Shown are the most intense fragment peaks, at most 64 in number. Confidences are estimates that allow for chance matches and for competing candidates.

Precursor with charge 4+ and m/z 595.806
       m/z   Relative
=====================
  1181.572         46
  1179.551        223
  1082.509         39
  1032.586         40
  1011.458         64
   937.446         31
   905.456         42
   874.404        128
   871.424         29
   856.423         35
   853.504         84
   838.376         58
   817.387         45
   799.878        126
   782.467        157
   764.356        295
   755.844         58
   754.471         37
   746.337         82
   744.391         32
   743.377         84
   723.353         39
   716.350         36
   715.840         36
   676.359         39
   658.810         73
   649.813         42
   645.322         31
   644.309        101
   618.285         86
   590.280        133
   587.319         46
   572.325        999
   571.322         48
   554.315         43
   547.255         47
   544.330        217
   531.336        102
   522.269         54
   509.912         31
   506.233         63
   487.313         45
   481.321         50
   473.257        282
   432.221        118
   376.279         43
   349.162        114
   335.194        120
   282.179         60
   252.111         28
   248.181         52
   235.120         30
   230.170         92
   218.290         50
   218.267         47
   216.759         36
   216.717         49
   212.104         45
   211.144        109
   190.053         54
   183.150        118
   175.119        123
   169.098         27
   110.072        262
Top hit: [TMT6plex]-EGGVPLAPNHPAHGAQADQER (confidence 99%)
Elemental formula: C98[13C]4H159N32[15N]O33
Backbone bonds with an ion: 17 of 20
Species: Rattus norvegicus
Assigned peaks: b_4 at 572.325, y_14^2 at 764.356, b_3 at 473.257, immonium H at 110.072, y_11 at 1179.551, a_4 at 544.330, b_6 at 782.467, y_11^2 at 590.280, y_8 at 874.404, y_15^2 at 799.878, y_1 at 175.119, y_3 at 432.221, int(PL-28) at 183.150, int(PNH) at 349.162, int(PL) at 211.144, intact tag at 230.170, y_5 at 618.285, b_7 at 853.504, y_6 at 746.337, y_12^2 at 658.810, y_9 at 1011.458, y_9^2 at 506.233, y_14-17^2 at 755.844, y_4 at 547.255, int(PN) at 212.104, y_7 at 817.387, b_4-18 at 554.315, y_12-18^2 at 649.813, y_10 at 1082.509, b_12-18^2 at 676.359, a_6 at 754.471, y_13^2 at 715.840, y_16^2 at 856.423, y_14^3 at 509.912, int(HP) at 235.120, int(NH) at 252.111, int(AP) at 169.098

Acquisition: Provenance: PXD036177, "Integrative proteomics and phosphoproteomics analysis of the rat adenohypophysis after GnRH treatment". The analysed material came from Rattus norvegicus. Conditions of this sample: material: adenohypophysis; multiplexed conditions: negative control and GnRH (gonadorelin) treated. Protein digestion was performed with trypsin. Spectra from Q Exactive HF, fragmentation method HCD.